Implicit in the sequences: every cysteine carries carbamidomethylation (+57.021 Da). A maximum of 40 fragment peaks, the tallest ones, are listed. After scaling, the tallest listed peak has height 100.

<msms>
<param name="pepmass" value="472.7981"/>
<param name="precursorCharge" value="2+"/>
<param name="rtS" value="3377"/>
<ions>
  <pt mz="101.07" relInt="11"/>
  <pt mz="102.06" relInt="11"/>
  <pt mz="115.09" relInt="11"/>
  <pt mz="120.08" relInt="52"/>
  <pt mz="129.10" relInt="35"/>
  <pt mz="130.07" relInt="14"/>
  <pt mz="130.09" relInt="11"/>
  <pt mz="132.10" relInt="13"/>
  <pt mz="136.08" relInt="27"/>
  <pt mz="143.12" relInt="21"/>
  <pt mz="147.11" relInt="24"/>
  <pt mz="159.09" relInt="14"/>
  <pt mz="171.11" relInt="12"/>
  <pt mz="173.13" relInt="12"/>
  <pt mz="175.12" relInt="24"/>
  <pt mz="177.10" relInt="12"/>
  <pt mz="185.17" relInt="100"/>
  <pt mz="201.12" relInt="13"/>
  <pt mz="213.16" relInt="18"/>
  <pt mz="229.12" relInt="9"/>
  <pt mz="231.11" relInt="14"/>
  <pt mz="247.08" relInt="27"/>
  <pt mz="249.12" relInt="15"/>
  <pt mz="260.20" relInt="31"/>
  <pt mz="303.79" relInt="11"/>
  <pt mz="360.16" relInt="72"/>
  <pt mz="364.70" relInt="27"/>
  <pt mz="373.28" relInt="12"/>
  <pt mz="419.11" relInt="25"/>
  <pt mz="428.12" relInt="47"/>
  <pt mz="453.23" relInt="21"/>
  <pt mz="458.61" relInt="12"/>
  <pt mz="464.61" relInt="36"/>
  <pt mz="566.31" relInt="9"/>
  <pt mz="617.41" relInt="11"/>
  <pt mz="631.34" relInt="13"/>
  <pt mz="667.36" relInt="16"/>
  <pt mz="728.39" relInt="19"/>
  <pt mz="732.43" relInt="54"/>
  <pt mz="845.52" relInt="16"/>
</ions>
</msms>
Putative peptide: VIDMLIIK - very high, 99%
PTMs: none
Calculated monoisotopic mass: 943.5776 Da
Mass error: +4.3 ppm
Share of listed intensity explained: 41%
Cleavages seen: 6 of 7
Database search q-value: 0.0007
Order not fixed by the main ion series: M4-L5
Fragment matches:
m/z 129.10: y1-18
m/z 130.09: y1-17
m/z 147.11: y1
m/z 185.17: a2
m/z 213.16: b2
m/z 260.20: y2
m/z 360.16: IDM internal
m/z 373.28: y3
m/z 617.41: y5
m/z 732.43: y6
m/z 845.52: y7

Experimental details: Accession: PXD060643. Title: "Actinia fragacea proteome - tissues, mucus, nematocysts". Biological source: Actinia fragacea. Sample conditions: extract: SDT buffer protein extract, trypsin digest. Proteolysis was carried out with trypsin. Acquired on Q Exactive HF with HCD.